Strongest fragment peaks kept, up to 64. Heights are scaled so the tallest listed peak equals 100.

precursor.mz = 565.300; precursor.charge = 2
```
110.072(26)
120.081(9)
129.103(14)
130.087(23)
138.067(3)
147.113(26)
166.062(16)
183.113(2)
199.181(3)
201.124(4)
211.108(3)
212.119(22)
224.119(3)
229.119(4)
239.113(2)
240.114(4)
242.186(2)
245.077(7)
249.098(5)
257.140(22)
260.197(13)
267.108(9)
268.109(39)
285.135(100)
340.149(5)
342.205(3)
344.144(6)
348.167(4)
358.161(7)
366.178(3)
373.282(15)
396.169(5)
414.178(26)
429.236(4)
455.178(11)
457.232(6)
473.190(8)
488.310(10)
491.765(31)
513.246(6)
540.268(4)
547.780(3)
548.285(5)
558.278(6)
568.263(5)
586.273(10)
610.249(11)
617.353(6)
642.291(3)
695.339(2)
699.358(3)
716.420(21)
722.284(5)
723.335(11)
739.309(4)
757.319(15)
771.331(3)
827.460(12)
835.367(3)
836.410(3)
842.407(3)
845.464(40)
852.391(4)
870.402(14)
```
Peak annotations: 147.113 -> y1 +K, 260.197 -> y2 +I, 373.282 -> y3 +L, 488.310 -> y4 +D, 617.353 -> y5 +E, 716.420 -> y6 +V, 845.464 -> y7 +E, 491.765 -> y8²⁺ +H, 285.135 -> b2 +FH, 414.178 -> b3 +E, 513.246 -> b4 +V, 642.291 -> b5 +E, 757.319 -> b6 +D, 870.402 -> b7 +L, 129.103 -> y1-H2O, 130.087 -> y1-NH3, 242.186 -> y2-H2O, 827.460 -> y7-H2O, 396.169 -> b3-H2O, 739.309 -> b6-H2O, 852.391 -> b7-H2O, 257.140 -> a2, 842.407 -> a7, 201.124 -> EV-CO internal, 211.108 -> EV-H2O internal, 229.119 -> EV internal, 239.113 -> HE-CO internal, 245.077 -> ED internal, 249.098 -> HE-H2O internal, 267.108 -> HE internal, 340.149 -> EVE-H2O internal, 342.205 -> DLI internal, 344.144 -> VED internal, 348.167 -> HEV-H2O internal, 358.161 -> EVE internal, 366.178 -> HEV internal, 457.232 -> VEDL internal, 473.190 -> EVED internal, 110.072 -> imm H, 120.081 -> imm F
Proposed sequence: FHEVEDLIK (confident, 99%)
Chemical formula: C52H80N12O16
Calculated mass: 1128.5815 Da
Share of listed intensity explained: 74%
Bonds covered: 8 of 8
Protein: Phenazine biosynthesis-like domain-containing protein (PBLD, P30039)
Residues: 133-141
Taxon: Homo sapiens
Residues the ladder does not order: none

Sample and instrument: This sample is of Homo sapiens origin. The fragmentation method was HCD.